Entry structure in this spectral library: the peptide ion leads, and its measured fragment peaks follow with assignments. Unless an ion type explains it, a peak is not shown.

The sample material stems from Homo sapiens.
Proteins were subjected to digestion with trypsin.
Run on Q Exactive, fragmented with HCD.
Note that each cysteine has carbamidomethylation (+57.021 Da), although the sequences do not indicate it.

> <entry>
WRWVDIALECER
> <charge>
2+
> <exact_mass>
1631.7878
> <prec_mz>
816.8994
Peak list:
1290.615 [122] "y10+"
1104.534 [175] "y9+"
1005.464 [1000] "y8+"
890.436 [289] "y7+"
777.354 [560] "y6+"
706.317 [292] "y5+"
593.231 [165] "y4+"
464.191 [98] "y3+"
447.168 [27] "y3-NH3+"
401.180 [202] "int(WVD)"
304.160 [26] "y2+"
300.154 [40] "int(DIA)"
286.154 [137] "y2-H2O+"
175.119 [94] "y1+"
159.091 [275] "W immonium"
Confidence: 0.99

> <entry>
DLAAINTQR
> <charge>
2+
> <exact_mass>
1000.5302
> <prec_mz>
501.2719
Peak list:
773.424 [224] "y7+"
631.350 [150] "y5+"
518.270 [140] "y4+"
300.154 [147] "b3+"
229.117 [245] "b2+"
228.134 [106] "int(IN)"
201.123 [518] "a2+"
175.119 [255] "y1+"
101.071 [77] "Q immonium"
86.097 [1000] "L/I immonium"
84.044 [100] "Q-NH3 immonium"
Confidence: 0.99

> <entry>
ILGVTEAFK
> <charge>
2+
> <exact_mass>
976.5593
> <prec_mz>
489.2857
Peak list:
864.472 [71] "y8+"
751.396 [259] "y7+"
595.301 [52] "y5+"
365.218 [78] "y3+"
302.133 [36] "int(TEA)"
294.179 [49] "y2+"
227.175 [155] "b2+"
201.122 [34] "int(VT)"
199.180 [464] "a2+"
171.112 [37] "int(LG)"
147.112 [87] "y1+"
143.117 [43] "int(LG-CO)"
130.086 [56] "y1-NH3+"
129.102 [95] "y1-H2O+"
120.080 [150] "F immonium"
102.055 [40] "E immonium"
86.097 [1000] "L/I immonium"
84.081 [55] "K-NH3 immonium"
72.081 [100] "V immonium"
Confidence: 0.99

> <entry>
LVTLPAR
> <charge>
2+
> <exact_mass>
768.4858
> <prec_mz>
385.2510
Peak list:
557.340 [496] "y5+"
456.293 [57] "y4+"
343.209 [153] "y3+"
326.182 [145] "y3-NH3+"
213.160 [115] "b2+"
201.123 [55] "int(VT)"
185.165 [478] "a2+"
175.119 [228] "y1+"
173.128 [132] "int(VT-CO)"
86.097 [782] "L/I immonium"
72.081 [1000] "V immonium"
70.066 [170] "P immonium"
Confidence: 0.99

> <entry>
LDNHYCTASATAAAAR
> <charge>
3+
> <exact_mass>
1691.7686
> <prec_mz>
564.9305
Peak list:
1044.409 [128] "b9-H2O+"
975.398 [123] "b8+"
904.360 [117] "b7+"
886.342 [133] "b7-H2O+"
803.305 [182] "b6+"
789.419 [144] "y9+"
718.382 [849] "y8+"
700.370 [308] "y8-H2O+"
643.281 [253] "b5+"
631.350 [443] "y7+"
615.287 [157] "a5+"
613.340 [121] "y7-H2O+"
560.313 [1000] "y6+"
480.217 [182] "b4+"
459.266 [902] "y5+"
452.227 [172] "a4+"
415.169 [125] "int(NHY)"
388.229 [869] "y4+"
317.192 [277] "y3+"
252.107 [128] "int(NH)"
229.131 [147] "y2-NH3+"
214.117 [113] "int(AAA)"
175.118 [407] "y1+"
173.092 [168] "int(TA)"
159.076 [135] "int(AS)"
158.092 [135] "y1-NH3+"
145.097 [147] "int(TA-CO)"
136.075 [405] "Y immonium"
Confidence: 0.99